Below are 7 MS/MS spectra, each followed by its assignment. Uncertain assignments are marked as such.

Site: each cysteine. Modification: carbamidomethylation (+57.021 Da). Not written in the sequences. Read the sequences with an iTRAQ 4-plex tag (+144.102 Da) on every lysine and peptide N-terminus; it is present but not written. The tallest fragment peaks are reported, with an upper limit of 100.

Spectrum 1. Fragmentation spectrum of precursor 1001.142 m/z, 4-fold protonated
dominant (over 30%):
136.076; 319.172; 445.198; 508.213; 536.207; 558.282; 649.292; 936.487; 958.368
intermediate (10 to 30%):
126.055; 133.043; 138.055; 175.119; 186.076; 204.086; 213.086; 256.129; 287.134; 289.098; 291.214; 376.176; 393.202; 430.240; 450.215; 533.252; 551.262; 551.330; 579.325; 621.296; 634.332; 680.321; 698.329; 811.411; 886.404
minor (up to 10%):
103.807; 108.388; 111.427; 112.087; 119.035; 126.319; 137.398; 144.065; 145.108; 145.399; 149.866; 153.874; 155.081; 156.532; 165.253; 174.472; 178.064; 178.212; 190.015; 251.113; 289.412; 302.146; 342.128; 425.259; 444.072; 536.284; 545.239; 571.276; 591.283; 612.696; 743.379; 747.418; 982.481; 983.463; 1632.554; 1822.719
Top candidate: ACCLPGTYGPDCQECQGGSERPCSGN(deam)GYCSGDGSR - possible
Observed mass: 4000.539 Da
What each peak is: 958.368 is y9, 319.172 is y3, 649.292 is b4, 536.207 is b3, 136.076 is immonium Y, 508.213 is a3, 175.119 is y1, 621.296 is a4, 886.404 is b7-H2O, 376.176 is b2, 133.043 is immonium C(cam), 256.129 is internal PGT, 302.146 is y3-NH3, 145.108 is whole tag, 112.087 is immonium R-NH3

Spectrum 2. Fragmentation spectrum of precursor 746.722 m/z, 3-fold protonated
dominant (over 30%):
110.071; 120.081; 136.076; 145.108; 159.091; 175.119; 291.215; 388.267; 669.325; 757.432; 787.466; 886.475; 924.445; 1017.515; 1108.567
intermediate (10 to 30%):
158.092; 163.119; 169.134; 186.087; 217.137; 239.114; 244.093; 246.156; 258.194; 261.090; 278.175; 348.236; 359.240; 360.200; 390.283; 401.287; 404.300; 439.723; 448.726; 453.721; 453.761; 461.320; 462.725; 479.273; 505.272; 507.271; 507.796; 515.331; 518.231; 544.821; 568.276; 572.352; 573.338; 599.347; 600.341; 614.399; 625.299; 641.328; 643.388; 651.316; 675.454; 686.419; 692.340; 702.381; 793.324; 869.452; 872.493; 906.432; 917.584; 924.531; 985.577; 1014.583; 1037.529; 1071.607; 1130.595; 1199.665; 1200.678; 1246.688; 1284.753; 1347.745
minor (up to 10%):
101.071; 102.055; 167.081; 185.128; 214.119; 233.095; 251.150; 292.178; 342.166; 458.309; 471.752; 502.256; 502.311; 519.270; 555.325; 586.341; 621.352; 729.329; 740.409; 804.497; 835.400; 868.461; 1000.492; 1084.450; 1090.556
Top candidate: GSNDM(ox)QYQHVIETLIGK as its M+1 isotope - probable
Observed mass: 2237.144 Da (M+1 peak)
What each peak is: 110.071 is immonium H, 291.215 is y1, 145.108 is whole tag, 136.076 is immonium Y, 787.466 is y6-NH3, 348.236 is y2, 461.320 is y3, 518.231 is b4, 917.584 is y7, 675.454 is y5, 793.324 is b6, 804.497 is y6, 1084.450 is b8, 102.055 is immonium E, 101.071 is immonium Q, 729.329 is b6-CH4SO

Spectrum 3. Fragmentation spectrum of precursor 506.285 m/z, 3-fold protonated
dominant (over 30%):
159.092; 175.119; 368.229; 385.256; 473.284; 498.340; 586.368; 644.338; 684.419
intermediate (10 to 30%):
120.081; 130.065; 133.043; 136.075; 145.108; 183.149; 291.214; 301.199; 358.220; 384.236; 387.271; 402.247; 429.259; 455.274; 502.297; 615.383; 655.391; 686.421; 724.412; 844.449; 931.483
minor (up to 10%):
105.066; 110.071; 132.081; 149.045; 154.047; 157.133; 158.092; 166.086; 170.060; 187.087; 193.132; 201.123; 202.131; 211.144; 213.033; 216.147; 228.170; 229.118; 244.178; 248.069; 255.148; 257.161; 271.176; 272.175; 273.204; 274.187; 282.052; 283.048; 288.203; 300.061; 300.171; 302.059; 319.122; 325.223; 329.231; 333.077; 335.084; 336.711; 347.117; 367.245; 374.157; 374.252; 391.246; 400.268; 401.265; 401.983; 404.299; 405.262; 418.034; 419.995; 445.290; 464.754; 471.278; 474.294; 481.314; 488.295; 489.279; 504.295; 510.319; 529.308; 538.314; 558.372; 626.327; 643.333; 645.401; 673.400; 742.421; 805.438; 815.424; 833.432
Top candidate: GVTALSCWLPLR - confident
Observed mass: 1515.833 Da
What each peak is: 159.092 is immonium W, 473.284 is b4, 385.256 is y3, 175.119 is y1, 684.419 is y5, 498.340 is y4, 586.368 is b5, 368.229 is y3-NH3, 455.274 is b4-H2O, 402.247 is b3, 655.391 is b6-H2O, 844.449 is y6, 384.236 is b3-H2O, 931.483 is y7, 301.199 is b2, 133.043 is immonium C(cam), 183.149 is internal LP-CO, 145.108 is whole tag, 673.400 is b6, 193.132 is y3^2, 271.176 is y2-NH3, 211.144 is internal LP, 288.203 is y2, 445.290 is a4, 319.122 is internal CW-CO, 273.204 is a2, 815.424 is b7-H2O, 248.069 is internal SC, 347.117 is internal CW, 481.314 is y4-NH3, 272.175 is internal WL-CO, 158.092 is y1-NH3, 202.131 is b1, 558.372 is a5, 833.432 is b7, 201.123 is internal VT, 367.245 is y3-H2O, 805.438 is a7, 374.252 is a3, 645.401 is a6, 300.171 is internal WL

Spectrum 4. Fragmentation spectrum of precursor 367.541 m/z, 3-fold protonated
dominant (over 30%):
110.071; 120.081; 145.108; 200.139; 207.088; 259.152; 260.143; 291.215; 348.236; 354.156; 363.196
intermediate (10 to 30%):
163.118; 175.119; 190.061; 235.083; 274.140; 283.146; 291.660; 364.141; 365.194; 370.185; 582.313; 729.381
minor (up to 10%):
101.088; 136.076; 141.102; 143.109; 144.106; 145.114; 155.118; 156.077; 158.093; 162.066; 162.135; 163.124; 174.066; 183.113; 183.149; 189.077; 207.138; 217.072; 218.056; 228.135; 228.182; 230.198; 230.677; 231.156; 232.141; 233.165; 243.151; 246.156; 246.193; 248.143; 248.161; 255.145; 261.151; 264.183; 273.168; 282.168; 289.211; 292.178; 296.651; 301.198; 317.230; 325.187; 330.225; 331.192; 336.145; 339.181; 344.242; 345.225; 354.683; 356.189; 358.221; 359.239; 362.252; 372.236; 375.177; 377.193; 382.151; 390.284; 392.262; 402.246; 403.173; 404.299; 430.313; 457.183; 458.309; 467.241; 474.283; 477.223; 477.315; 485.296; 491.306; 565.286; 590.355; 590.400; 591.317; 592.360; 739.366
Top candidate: NLFN(-nh3)HGK - likely
Observed mass: 1099.601 Da
What each peak is: 348.236 is y2, 110.071 is immonium H, 291.215 is y1, 145.108 is whole tag, 120.081 is immonium F, 207.088 is internal N(-nh3)H-CO, 259.152 is b1, 291.660 is y4^2, 365.194 is y5^2, 283.146 is y4-NH3^2, 582.313 is y4, 729.381 is y5, 235.083 is internal N(-nh3)H, 372.236 is b2, 382.151 is internal FN(-nh3)H, 377.193 is b5^2, 231.156 is a1, 243.151 is y3^2, 344.242 is a2, 565.286 is y4-NH3, 485.296 is y3, 491.306 is a3, 330.225 is y2-H2O

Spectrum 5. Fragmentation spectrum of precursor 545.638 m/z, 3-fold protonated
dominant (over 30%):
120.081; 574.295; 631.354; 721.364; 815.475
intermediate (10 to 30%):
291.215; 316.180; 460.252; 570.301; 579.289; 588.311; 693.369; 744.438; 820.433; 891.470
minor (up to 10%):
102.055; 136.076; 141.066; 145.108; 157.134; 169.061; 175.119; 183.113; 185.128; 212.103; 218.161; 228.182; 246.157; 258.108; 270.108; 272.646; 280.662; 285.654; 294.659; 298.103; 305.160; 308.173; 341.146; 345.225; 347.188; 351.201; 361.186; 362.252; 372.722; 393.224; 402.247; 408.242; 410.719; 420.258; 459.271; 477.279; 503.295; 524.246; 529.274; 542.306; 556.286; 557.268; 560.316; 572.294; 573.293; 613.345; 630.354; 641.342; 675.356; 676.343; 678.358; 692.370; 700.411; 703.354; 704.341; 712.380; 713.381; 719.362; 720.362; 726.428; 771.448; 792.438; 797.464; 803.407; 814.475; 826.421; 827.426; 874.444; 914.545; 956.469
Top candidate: TVDNFVALAT(-h2o)GEK - probable
Observed mass: 1633.892 Da
What each peak is: 574.295 is b4, 721.364 is b5, 631.354 is y5, 120.081 is immonium F, 815.475 is y7, 460.252 is b3, 693.369 is a5, 291.215 is y1, 744.438 is y6, 820.433 is b6, 316.180 is y5^2, 891.470 is b7, 560.316 is y4, 477.279 is y3, 420.258 is y2, 345.225 is b2, 246.157 is b1, 145.108 is whole tag, 613.345 is y5-H2O, 402.247 is y2-H2O, 157.134 is internal AL-CO, 372.722 is y6^2, 557.268 is b4-NH3, 726.428 is y6-H2O, 797.464 is y7-H2O, 703.354 is b5-H2O, 914.545 is y8, 792.438 is a6, 361.186 is internal NFV, 459.271 is y3-H2O, 218.161 is a1, 704.341 is b5-NH3, 803.407 is b6-NH3, 141.066 is internal T(-h2o)G, 185.128 is internal AL, 102.055 is immonium E, 270.108 is internal T(-h2o)GE, 280.662 is y4^2, 408.242 is y7^2, 341.146 is internal AT(-h2o)GE, 542.306 is y4-H2O, 874.444 is b7-NH3, 556.286 is b4-H2O, 212.103 is internal AT(-h2o)G

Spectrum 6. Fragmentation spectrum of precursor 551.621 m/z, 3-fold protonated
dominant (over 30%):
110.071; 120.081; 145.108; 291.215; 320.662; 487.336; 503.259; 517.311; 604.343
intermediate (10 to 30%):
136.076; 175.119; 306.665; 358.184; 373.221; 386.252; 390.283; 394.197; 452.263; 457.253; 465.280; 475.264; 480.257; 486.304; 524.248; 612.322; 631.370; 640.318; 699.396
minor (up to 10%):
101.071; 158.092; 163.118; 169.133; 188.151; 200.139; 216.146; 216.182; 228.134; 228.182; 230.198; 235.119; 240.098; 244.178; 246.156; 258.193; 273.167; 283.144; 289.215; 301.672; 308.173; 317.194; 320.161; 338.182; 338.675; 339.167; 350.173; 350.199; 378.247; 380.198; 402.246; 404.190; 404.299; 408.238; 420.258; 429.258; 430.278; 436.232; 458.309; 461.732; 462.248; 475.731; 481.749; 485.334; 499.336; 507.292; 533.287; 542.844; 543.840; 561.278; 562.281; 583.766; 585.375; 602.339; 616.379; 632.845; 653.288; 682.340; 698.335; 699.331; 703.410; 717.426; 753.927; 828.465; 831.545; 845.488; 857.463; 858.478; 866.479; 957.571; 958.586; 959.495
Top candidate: S(fo)GSVHFYTDPVK - possible; or SGS(fo)VHFYTDPVK - possible
Observed mass: 1651.841 Da
What each peak is (first sequence): 291.215 is y1, 487.336 is y3, 320.662 is b5^2, 110.071 is immonium H, 503.259 is b4, 145.108 is whole tag, 120.081 is immonium F, 640.318 is b5, 136.076 is immonium Y, 475.264 is a4, 612.322 is a5, 390.283 is y2, 394.197 is b6^2, 703.410 is y5, 866.479 is y6, 404.190 is b3, 583.766 is b9^2, 475.731 is b7^2

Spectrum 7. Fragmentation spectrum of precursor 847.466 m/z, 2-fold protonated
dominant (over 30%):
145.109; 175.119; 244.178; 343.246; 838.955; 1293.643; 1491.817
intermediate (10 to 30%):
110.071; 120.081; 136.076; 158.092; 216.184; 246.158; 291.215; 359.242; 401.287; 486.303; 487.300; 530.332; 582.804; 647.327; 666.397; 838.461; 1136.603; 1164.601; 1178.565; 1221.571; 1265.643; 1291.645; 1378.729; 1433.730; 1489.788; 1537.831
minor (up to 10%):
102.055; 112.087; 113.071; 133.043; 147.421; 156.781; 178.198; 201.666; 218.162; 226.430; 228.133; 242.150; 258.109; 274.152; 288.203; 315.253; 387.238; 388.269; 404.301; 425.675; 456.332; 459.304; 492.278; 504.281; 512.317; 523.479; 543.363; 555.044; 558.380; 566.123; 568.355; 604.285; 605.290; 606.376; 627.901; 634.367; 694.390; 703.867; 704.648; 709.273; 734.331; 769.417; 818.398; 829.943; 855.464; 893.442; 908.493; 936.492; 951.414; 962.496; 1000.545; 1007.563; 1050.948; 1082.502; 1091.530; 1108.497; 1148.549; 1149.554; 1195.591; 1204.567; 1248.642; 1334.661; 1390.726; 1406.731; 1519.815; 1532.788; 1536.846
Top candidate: VVISEQNVEELLR + a sodium ion in place of a proton (+21.982 Da) (site open) - probable
Observed mass: 1692.917 Da
What each peak is: 175.119 is y1, 1491.817 is a12, 145.109 is whole tag, 838.955 is precursor-NH3^2, 244.178 is b1, 1293.643 is b10, 343.246 is b2, 401.287 is y3, 1164.601 is b9, 1265.643 is a10, 838.461 is precursor-H2O^2, 1136.603 is a9, 530.332 is y4, 1221.571 is y10-NH3, 666.397 is a5, 158.092 is y1-NH3, 1433.730 is y12-NH3, 1378.729 is a11, 216.184 is a1, 1519.815 is b12, 1406.731 is b11, 1000.545 is y8, 456.332 is b3, 288.203 is y2, 908.493 is a7, 694.390 is b5, 936.492 is b7, 855.464 is y7-NH3, 112.087 is immonium R-NH3, 315.253 is a2, 1334.661 is y11-NH3, 543.363 is b4, 512.317 is y4-H2O, 102.055 is immonium E

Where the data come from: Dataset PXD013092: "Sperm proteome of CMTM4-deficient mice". Sample source (organism): Mus musculus. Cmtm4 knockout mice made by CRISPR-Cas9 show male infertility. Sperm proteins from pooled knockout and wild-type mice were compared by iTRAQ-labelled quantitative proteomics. Conditions of this sample: material: sperm; itraq mix: Cmtm4 knockout and wild type. The digestion used trypsin. MS instrument: Q Exactive.